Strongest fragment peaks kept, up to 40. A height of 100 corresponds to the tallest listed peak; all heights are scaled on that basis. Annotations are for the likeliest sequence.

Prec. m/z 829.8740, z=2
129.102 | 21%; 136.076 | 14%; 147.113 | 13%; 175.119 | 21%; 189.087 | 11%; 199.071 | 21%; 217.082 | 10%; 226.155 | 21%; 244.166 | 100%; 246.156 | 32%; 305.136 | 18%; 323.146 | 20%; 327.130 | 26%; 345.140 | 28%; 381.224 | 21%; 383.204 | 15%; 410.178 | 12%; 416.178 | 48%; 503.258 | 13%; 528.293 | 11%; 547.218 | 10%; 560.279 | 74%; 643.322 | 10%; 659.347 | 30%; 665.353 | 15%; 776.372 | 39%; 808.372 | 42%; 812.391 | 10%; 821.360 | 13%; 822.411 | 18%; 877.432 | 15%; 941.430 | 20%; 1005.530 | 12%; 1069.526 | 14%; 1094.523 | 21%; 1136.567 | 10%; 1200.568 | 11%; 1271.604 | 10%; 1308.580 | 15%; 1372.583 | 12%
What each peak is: y2 244.166, b4 416.178, b3 345.140, b3-H2O 327.130, y3 381.224, y1-H2O 129.102, b2-H2O 199.071, y2-H2O 226.155, y8-H2O 1094.523, y7 941.430, y7-CH4SO 877.432, y5 665.353, precursor-NH3 2+ 821.360, y1 147.113, a2 189.087, y4 528.293, b2 217.082, y6 812.391, b5 547.218
Possible identities:
#1 DTQAMK(carb)EM(ox)HFHPK, moderate

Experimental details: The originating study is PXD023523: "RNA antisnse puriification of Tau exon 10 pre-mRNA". Origin (species): Homo sapiens. Recorded for this sample: strain: SH-SY5Y; material: cells; genotype: stably expressing Tau minigene; treatment: GAPDH mRNA probe pull-down (control); extract: RNA antisense purification after UV crosslinking. The digest was prepared with trypsin. Instrument: Q Exactive HF; fragmentation: HCD.